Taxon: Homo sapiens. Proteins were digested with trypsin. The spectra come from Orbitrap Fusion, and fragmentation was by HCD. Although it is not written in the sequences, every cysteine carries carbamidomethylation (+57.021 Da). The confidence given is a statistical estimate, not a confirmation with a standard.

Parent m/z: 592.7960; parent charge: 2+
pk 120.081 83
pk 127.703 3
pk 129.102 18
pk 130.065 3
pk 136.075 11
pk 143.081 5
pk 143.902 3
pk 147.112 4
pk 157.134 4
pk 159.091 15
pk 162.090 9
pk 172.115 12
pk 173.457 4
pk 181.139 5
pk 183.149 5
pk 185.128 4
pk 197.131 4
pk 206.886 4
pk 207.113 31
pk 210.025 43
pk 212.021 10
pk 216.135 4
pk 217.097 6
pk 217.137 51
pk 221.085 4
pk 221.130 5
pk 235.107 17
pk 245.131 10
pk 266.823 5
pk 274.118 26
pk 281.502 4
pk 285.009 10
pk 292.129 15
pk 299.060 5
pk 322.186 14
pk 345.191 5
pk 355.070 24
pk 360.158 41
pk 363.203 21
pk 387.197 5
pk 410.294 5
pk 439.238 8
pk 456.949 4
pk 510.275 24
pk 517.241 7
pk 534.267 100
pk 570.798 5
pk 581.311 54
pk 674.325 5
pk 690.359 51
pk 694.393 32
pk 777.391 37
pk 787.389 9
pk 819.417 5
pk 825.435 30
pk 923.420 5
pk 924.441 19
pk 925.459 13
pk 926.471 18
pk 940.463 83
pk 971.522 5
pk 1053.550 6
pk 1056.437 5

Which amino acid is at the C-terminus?
Arginine (R)

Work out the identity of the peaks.
181.139 [y1], 439.238 [y4], 510.275 [y5], 581.311 [y6], 694.393 [y7], 825.435 [y8], 940.463 [y9], 1053.550 [y10], 245.131 [b2], 360.158 [b3], 221.130 [y2-17], 217.137 [a2]

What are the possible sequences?
MIDMLAANSGR[+6.0201]
Conf.: very high, 99%

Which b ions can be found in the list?
b2 and b3.